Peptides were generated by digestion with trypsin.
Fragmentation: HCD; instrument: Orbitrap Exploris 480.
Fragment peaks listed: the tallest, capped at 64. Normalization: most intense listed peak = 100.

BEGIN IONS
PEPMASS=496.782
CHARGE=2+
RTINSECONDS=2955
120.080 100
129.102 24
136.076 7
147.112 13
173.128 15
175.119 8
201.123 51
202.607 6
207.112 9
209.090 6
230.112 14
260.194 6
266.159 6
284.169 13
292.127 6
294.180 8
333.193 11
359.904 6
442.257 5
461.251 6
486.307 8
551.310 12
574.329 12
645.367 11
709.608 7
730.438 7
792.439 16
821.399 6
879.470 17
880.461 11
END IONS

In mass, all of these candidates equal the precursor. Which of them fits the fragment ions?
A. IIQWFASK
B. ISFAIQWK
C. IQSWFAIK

Answer: B

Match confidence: high
Ion assignments: {"147.112": "y1", "333.193": "y2", "461.251": "y3", "574.329": "y4", "645.367": "y5", "792.439": "y6", "879.470": "y7", "201.123": "b2", "129.102": "y1-H2O", "173.128": "a2", "120.080": "immonium F"}